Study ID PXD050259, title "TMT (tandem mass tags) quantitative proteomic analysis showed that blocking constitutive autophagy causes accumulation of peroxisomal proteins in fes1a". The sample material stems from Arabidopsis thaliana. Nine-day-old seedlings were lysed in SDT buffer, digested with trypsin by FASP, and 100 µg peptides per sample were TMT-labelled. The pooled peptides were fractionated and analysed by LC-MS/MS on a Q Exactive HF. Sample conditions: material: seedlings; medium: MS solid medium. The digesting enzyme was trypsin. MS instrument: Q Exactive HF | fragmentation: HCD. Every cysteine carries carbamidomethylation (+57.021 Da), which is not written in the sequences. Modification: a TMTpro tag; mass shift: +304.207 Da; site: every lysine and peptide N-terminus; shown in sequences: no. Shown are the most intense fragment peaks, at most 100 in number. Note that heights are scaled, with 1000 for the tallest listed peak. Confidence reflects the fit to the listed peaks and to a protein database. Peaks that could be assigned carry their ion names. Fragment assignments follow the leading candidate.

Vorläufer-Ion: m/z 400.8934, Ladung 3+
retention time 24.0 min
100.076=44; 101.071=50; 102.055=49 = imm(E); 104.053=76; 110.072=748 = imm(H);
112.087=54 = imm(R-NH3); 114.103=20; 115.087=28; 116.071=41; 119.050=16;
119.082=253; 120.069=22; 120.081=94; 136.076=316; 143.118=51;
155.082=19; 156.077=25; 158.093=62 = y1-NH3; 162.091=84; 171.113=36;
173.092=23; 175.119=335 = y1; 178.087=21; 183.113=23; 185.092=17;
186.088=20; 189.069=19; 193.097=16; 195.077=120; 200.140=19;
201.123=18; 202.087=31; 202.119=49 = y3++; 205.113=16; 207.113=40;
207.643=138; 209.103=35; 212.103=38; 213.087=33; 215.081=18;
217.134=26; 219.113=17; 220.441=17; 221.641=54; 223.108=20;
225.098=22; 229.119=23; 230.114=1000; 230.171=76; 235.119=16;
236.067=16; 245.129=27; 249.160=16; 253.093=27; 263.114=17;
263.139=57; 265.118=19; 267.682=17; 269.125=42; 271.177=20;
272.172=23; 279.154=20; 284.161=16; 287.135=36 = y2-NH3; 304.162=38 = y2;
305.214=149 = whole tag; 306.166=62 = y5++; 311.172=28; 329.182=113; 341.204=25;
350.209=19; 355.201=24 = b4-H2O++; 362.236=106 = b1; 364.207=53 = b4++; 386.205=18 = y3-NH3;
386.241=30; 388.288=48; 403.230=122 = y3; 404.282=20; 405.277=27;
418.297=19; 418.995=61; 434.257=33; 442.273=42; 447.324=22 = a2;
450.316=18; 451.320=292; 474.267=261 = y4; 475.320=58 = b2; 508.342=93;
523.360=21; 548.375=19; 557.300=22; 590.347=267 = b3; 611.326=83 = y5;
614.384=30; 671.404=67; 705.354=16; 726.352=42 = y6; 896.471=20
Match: GLDHAVER
Estimated probability: 0.99
Neutral mass: 1199.658 Da
Residues whose order the peaks leave open: none